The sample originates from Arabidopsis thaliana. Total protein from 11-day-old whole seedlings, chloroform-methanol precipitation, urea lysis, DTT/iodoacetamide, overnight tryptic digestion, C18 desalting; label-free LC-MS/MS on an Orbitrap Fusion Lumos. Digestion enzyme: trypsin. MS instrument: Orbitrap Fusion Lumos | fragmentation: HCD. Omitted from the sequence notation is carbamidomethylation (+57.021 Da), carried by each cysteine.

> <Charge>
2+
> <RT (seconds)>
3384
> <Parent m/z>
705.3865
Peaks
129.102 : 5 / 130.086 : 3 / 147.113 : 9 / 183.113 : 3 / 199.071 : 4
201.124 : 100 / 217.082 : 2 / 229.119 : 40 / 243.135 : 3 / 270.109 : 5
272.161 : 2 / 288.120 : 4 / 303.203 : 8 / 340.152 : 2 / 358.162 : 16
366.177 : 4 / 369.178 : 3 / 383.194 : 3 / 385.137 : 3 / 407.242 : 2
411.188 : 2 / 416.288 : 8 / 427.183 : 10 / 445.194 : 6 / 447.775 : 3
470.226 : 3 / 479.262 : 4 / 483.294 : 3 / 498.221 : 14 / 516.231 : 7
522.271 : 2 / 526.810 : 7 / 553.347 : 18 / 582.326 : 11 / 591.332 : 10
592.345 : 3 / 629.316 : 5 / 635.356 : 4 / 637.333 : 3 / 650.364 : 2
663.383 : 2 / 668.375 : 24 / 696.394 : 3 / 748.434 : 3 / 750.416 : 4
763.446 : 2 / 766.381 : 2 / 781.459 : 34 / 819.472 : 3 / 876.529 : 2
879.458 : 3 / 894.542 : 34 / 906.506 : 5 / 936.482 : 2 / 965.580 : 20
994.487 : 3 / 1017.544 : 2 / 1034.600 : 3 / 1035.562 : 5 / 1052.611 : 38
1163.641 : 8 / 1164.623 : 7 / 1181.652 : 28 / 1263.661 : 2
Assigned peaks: 129.10 is y1-H2O, 130.09 is y1-NH3, 147.11 is y1, 199.07 is int. ES-H2O, 201.12 is a2, 217.08 is int. ES, 229.12 is b2, 243.14 is int. IE, 270.11 is int. ESA-H2O, 272.16 is int. SAL, 288.12 is int. ESA, 303.20 is y3, 340.15 is b3-H2O, 358.16 is b3, 366.18 is int. LDH, 407.24 is int. HLGV, 416.29 is y4, 427.18 is b4-H2O, 445.19 is b4, 447.78 is y8^2+, 479.26 is int. LLDH, 483.29 is y9^2+, 498.22 is b5-H2O, 516.23 is b5, 526.81 is y10^2+, 553.35 is y5, 582.33 is y11-H2O^2+, 591.33 is y11^2+, 629.32 is b6, 650.36 is y6-H2O, 668.38 is y6, 763.45 is y7-H2O, 781.46 is y7, 876.53 is y8-H2O, 894.54 is y8, 965.58 is y9, 994.49 is b9, 1034.60 is y10-H2O, 1052.61 is y10, 1163.64 is y11-H2O, 1164.62 is y11-NH3, 1181.65 is y11, 1263.66 is b12
Interpretation: DIESALLDHLGVK
Assignment confidence: near certain, 99%
Other candidates: none in contention
Molecular formula: C62H104N16O21
Monoisotopic mass: 1408.7562 Da
Precursor mass error: +1.6 ppm
Explained intensity: 89%
Measured neutral mass: 1408.758 Da